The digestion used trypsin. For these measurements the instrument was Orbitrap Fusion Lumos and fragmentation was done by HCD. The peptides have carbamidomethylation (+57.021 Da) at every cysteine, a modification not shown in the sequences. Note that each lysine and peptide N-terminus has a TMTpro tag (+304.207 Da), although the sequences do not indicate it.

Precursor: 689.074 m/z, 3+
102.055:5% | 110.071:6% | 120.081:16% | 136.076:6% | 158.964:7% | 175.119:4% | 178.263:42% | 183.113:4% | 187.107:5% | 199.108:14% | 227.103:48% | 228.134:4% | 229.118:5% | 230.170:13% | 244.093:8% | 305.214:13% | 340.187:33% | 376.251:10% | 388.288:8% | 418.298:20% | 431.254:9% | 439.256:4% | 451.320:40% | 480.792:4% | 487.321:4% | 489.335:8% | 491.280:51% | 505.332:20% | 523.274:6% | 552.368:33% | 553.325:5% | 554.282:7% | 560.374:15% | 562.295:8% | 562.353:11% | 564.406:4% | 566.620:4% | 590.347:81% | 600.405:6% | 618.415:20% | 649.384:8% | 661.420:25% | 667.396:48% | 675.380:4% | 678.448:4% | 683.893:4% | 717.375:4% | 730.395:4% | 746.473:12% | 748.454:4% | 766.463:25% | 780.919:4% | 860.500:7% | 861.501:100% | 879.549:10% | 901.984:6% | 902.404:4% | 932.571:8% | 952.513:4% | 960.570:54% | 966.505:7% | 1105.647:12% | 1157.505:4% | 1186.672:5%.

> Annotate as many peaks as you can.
{"b5": 861.50, "b6": 960.57, "int PE": 227.10, "y3": 667.40, "y1": 451.32, "y2": 552.37, "int PEL": 340.19, "y4": 766.46, "b3": 618.42, "b2": 505.33, "b1": 418.30, "int PE-CO": 199.11, "whole tag": 305.21, "b4": 746.47, "y7": 1105.65, "y5": 879.55, "int QD": 244.09, "y3-H2O": 649.38, "a6": 932.57, "int PELVD": 554.28, "b3-H2O": 600.41, "y7++": 553.33, "b8": 1186.67, "immonium E": 102.06, "b2-H2O": 487.32, "y4-H2O": 748.45, "int VPEL": 439.26}

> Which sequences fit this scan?
LSLQDVPELVDTK - 99%

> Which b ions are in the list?
b1, b2, b3, b4, b5, b6 and b8.

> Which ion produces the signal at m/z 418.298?
What appears at m/z 418.298 is b1, namely the first residue (L), charge 1+.

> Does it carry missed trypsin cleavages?
Missed sites: 0.